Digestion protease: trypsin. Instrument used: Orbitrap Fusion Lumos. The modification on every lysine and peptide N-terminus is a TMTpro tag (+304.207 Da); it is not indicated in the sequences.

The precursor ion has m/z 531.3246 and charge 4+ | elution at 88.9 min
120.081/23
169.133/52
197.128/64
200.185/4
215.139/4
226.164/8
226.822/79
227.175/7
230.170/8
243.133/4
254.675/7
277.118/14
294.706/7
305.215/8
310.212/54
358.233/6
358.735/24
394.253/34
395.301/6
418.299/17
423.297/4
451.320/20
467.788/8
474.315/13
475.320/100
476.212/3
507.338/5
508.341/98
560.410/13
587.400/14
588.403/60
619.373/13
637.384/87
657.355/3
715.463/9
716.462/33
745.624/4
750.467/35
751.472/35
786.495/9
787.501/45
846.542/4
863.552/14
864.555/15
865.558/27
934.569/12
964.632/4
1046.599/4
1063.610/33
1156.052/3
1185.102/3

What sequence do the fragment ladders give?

The 4+ precursor at m/z 531.3246 corresponds to a neutral mass of 2121.269 Da.

Reading the y ions from the C-terminus, with water plus a proton (19.018) as the start:
y1 451.320: +432.302 = K(+304.21)
y2 508.341: +57.021 = G
y3 637.384: +129.043 = E
y4 750.467: +113.083 = L/I
y5 863.552: +113.085 = L/I
Last y ion to whole peptide (MH+): 1258.72 = an unread stretch

Reading from the N-terminal end, the b series starts at a proton (1.007):
b1 418.299: +417.292 = L/I with the terminal +304.21
b2 475.320: +57.021 = G
b3 588.403: +113.083 = L/I
b4 716.462: +128.059 = Q
b5 787.501: +71.039 = A
b6 934.569: +147.068 = F
b7 1063.610: +129.041 = E

b 1063.610 plus y 863.552 differs from the neutral mass plus two protons by 196.12 = a gap that may be P + V (this step gives no order)

Sequence with mass gaps: LGLQAFE<gap 196.12>LLEGK. I and L are not distinguished.

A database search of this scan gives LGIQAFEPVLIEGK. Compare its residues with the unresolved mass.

- PV: calculated 196.121, observed 196.12
Total: 2121.269 Da calculated, 2121.269 Da from the precursor.

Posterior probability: 0.99
Peak annotations: 451.320 = y1, 226.164 = y1(2+), 508.341 = y2, 254.675 = y2(2+), 637.384 = y3, 750.467 = y4, 863.552 = y5, 418.299 = b1, 475.320 = b2, 588.403 = b3, 716.462 = b4, 787.501 = b5, 934.569 = b6, 1063.610 = b7, 619.373 = y3-H2O, 560.410 = a3, 169.133 = int PV-CO, 197.128 = int PV, 215.139 = int IE-CO, 227.175 = int LI, 243.133 = int IE, 277.118 = int FE, 310.212 = int PVL, 423.297 = int PVLI, 476.212 = int QAFE, 120.081 = immonium F, 305.215 = cleaved tag